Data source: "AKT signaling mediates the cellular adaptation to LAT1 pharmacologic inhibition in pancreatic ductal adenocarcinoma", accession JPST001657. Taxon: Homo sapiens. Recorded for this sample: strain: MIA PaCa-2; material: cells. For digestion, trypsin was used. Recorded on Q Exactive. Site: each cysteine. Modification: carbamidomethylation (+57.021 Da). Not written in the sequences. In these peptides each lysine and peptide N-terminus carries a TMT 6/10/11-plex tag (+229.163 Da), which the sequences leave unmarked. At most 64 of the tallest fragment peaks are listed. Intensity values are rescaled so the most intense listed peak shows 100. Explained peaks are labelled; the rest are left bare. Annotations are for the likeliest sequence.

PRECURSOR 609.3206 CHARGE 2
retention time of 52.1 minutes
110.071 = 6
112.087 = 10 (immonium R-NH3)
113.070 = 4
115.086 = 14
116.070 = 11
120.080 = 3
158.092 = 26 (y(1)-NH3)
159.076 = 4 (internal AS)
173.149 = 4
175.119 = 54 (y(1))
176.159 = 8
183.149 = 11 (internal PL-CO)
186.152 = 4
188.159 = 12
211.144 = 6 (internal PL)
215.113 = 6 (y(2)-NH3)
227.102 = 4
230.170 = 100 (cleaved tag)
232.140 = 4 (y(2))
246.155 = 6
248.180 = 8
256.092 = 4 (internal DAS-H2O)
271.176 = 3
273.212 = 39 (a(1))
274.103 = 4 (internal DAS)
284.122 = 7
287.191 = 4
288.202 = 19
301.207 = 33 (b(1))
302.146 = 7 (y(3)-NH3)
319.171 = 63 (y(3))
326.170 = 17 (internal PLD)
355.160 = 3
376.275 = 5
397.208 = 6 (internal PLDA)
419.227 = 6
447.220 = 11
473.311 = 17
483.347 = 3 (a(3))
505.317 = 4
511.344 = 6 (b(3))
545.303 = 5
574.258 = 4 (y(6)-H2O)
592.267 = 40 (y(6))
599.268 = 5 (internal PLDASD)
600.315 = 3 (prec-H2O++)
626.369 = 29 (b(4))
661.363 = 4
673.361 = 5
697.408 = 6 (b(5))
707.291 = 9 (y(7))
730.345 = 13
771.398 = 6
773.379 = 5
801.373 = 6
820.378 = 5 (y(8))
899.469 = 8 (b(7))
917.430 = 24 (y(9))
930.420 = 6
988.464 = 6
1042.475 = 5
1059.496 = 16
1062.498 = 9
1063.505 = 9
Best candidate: APLDASDSGR
Confidence in the match: confident
PTMs: only the fixed ones | Error: +1.3 ppm | Share of listed intensity explained: 67% | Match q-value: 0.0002 | Source protein: Bromodomain adjacent to zinc finger domain protein 1A (BAZ1A, Q9NRL2) | Taxon: Homo sapiens | Precursor neutral mass: 1216.627 Da